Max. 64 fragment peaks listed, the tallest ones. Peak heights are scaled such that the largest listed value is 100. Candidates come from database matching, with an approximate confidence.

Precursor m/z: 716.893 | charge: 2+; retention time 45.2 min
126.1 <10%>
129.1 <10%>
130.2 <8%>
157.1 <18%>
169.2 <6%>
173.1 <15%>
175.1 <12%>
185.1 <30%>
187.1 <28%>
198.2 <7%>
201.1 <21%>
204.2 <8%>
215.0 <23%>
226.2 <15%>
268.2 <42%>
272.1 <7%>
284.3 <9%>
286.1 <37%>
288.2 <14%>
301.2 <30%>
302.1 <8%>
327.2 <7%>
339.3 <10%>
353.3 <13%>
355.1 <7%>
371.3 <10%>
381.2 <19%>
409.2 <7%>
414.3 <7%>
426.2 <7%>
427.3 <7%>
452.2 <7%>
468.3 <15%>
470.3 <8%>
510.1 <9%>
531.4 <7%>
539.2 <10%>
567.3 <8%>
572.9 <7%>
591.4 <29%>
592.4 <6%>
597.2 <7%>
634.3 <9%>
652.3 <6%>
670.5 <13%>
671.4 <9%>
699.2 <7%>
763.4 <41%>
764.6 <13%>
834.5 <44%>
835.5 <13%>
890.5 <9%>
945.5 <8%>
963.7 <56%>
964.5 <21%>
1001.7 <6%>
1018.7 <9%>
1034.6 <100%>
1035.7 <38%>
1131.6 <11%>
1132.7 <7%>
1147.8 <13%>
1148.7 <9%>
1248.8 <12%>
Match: ALTIAEAGDFGVIR, 99%
PTMs: none; Calculated mass: 1431.7722 Da; Cleavages seen: 9 of 13; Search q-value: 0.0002; Source protein: Amino acid-binding ACT domain protein (MCON_0820, F4BYA5); Taxon: Methanothrix soehngenii; Observed mass: 1431.771 Da
Identified fragments:
  175.1 y(1)
  288.2 y(2)
  591.4 y(5)
  763.4 y(7)
  834.5 y(8)
  963.7 y(9)
  1034.6 y(10)
  1147.8 y(11)
  1248.8 y(12)
  185.1 b(2)
  286.1 b(3)
  470.3 b(5)
  670.5 b(7)
  426.2 y(4)-H2O
  427.3 y(4)-NH3
  945.5 y(9)-H2O
  268.2 b(3)-H2O
  381.2 b(4)-H2O
  452.2 b(5)-H2O
  652.3 b(7)-H2O
  371.3 a(4)
  157.1 a(2) or y(1)-H2O
  592.4 y(5) M+1
  764.6 y(7) M+1
  835.5 y(8) M+1
  964.5 y(9) M+1
  1035.7 y(10) M+1
  1148.7 y(11) M+1

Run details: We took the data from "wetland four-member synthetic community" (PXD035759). A four-species synthetic wetland community (cellulolytic fermenter, sulfate reducer, hydrogenotrophic and acetoclastic methanogens) was grown on cellulose for 7 days, with or without daily sulfate addition, to study cross-feeding and the response to sulfate intrusion. Cell pellets lysed in SDS/DTT buffer at 60 °C, TCA/acetone precipitation, filter-aided sample preparation with Trypsin/LysC digestion; 2D-LC-MS/MS, label-free, on an Orbitrap instrument. The protease used was trypsin. The instrument in this experiment was LTQ Orbitrap Elite; ions were fragmented by HCD. Expect fragment mass errors of up to 0.5 m/z.